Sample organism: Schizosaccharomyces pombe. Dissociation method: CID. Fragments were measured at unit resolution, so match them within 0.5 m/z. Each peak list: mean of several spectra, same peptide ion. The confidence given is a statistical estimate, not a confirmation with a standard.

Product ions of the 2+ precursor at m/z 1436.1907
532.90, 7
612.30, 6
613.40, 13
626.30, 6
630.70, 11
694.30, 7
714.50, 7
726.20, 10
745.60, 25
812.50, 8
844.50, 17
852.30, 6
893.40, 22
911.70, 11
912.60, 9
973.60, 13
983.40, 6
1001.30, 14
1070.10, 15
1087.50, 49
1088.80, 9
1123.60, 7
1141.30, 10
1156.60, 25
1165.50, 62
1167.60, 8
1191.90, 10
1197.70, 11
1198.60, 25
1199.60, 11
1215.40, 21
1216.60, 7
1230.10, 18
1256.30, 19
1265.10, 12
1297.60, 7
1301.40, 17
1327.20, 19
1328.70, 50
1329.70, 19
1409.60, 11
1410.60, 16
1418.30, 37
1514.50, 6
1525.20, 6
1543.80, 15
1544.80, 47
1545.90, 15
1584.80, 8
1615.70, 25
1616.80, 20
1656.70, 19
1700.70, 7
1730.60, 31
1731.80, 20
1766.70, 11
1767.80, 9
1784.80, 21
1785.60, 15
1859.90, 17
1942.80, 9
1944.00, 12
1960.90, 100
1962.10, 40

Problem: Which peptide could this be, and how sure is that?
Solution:
* AAEAAEPATVTEDATDLQNEVDQELLK (99%)

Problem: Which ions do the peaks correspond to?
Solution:
613.40,y5-NH3+
694.30,b8-NH3+
745.60,y6+
812.50,b9+
844.50,y7+
893.40,b10-H2O+
973.60,y8+
1087.50,y9+
1123.60,b12-H2O+
1141.30,b12+
1165.50,y21++
1197.70,y10-H2O+
1198.60,y10-NH3+
1199.60,y10-NH3+ M+1
1215.40,y10+
1216.60,y10+ M+1
1256.30,y23-H2O++ or b13+
1265.10,y23++
1328.70,y11+
1329.70,y11+ M+1
1410.60,b15-H2O+
1543.80,b16+
1544.80,y13+
1545.90,y13+ M+1
1615.70,y14+
1616.80,y14+ M+1
1656.70,b17+
1730.60,y15+
1766.70,b18-H2O+
1784.80,b18+
1859.90,y16+
1942.80,y17-H2O+
1944.00,y17-H2O+ M+1
1960.90,y17+
1962.10,y17+ M+1

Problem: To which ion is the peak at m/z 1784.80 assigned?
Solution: For m/z 1784.80, the assignment is b18+: the first 18 residues (AAEAAEPATVTEDATDLQ), charge 1+.

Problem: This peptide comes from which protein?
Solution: Eukaryotic peptide chain release factor GTP-binding subunit (sup35, O74718), residues 205 to 231.

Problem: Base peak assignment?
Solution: That peak, m/z 1960.90, is y17+: the last 17 residues (TEDATDLQNEVDQELLK), charge 1+.